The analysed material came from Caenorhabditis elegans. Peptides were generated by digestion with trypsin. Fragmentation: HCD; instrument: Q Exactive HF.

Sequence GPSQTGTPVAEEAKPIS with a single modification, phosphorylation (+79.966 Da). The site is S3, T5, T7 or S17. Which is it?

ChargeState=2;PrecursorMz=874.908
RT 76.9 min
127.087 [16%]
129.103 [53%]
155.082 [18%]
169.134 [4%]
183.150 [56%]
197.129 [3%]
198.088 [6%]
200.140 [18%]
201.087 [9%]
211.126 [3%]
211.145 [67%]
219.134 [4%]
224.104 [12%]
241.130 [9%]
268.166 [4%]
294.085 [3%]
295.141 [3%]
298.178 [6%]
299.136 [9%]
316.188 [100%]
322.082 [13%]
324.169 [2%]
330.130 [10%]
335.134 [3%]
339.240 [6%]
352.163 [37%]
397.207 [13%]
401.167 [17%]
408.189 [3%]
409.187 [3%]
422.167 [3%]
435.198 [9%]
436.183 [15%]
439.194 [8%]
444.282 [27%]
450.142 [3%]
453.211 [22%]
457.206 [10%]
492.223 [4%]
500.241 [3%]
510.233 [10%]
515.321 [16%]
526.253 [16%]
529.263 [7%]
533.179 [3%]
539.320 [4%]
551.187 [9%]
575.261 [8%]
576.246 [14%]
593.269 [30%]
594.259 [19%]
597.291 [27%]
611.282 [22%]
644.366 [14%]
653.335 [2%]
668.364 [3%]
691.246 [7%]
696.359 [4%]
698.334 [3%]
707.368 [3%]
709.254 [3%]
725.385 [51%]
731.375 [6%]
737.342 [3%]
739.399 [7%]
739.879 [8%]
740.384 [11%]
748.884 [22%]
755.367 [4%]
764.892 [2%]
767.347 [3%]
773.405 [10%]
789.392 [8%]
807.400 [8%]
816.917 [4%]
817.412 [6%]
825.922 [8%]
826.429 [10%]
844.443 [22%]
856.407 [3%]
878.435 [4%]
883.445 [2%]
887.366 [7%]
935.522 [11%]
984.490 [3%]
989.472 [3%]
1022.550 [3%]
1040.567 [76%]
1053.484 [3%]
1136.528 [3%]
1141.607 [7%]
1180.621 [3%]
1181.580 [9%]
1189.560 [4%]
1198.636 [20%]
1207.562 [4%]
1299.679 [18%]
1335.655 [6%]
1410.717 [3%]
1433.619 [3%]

Result: site S3, GPS(ph)QTGTPVAEEAKPIS. S3 fits b3 at 322.082, b4 at 450.142 and y13 at 1299.679; the alternative, T5, fails to. Agreement with b3 at 322.082, y12 at 1198.636 and y13 at 1299.679 is found for S3 but not for T7. Ion evidence (y3 at 316.188, y4 at 444.282 and y10 at 1040.567) fits S3, not S17.

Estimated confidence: 0.99
Assignments: y2 +IS at 219.134, y3 +P at 316.188, y4 +K at 444.282, y5 +A at 515.321, y6 +E at 644.366, y7 +E at 773.405, y8 +A at 844.443, y10 +PV at 1040.567, y11 +T at 1141.607, y12 +G at 1198.636, y13 +T at 1299.679, b2 +GP at 155.082, b3 +S(ph) at 322.082, b4 +Q at 450.142, b5 +T at 551.187, b7 +GT at 709.254, b14 at 1433.619, y3-H2O at 298.178, y8-H2O at 826.429, y10-H2O at 1022.550, y12-H2O at 1180.621, y14-NH3 at 1410.717, y15-H3PO4++ at 748.884, b3-H3PO4 at 224.104, b4-H3PO4 at 352.163, b5-H3PO4 at 453.211, b5-H2O at 533.179, b6-H3PO4 at 510.233, b7-H3PO4 at 611.282, b7-H2O at 691.246, b9-H3PO4 at 807.400, b9-H2O at 887.366, b10-H3PO4 at 878.435, b12-H3PO4 at 1136.528, b13-H3PO4 at 1207.562, b14-H3PO4 at 1335.655, a2 at 127.087, a3 at 294.085, precursor-H3PO4++ at 825.922, int. PV-CO at 169.134, int. PI-CO at 183.150, int. PV at 197.129, int. AK at 200.140, int. AE at 201.087, int. PI at 211.145, int. PVA at 268.166, int. AEE at 330.130, int. KPI at 339.240, int. PVAE at 397.207, int. AEEA at 401.167, int. PVAEE at 526.253, int. PVAEEA at 597.291